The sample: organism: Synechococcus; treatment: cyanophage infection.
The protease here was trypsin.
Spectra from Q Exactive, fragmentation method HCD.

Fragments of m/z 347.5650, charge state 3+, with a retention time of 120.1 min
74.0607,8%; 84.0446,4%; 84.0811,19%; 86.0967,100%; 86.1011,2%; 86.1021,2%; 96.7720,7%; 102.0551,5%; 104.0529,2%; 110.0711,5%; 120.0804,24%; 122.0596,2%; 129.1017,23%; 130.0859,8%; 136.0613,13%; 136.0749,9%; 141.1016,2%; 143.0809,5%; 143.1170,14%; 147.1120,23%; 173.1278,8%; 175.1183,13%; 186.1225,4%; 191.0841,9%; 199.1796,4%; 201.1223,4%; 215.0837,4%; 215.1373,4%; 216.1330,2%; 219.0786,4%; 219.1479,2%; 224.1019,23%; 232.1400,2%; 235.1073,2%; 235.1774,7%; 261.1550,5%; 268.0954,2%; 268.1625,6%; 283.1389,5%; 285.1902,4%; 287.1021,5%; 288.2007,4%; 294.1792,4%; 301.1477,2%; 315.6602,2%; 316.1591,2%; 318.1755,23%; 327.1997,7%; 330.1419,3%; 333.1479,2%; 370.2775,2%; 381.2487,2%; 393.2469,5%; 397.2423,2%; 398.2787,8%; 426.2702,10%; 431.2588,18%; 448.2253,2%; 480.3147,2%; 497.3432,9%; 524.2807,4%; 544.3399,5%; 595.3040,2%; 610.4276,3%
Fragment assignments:
147.1120 y1 +K
74.0607 y1^2
261.1550 y2 +N
318.1755 y3 +G
431.2588 y4 +I
216.1330 y4^2
544.3399 y5 +L
285.1902 b2 +VK(cam)
398.2787 b3 +L
497.3432 b4 +V
610.4276 b5 +L
129.1017 y1-H2O
130.0859 y1-NH3
301.1477 y3-NH3
268.1625 b2-NH3
381.2487 b3-NH3
480.3147 b4-NH3
370.2775 a3
84.0811 K-NH3 immonium
86.0967 L/I immonium
Candidate: VK(cam)LVLIGNK
Confidence: 40%
Alternatives: (cam)-VKLVLIGNK (prob. 35%)
Positional isomers that this scan does not fully resolve.
Precursor neutral mass: 1039.673 Da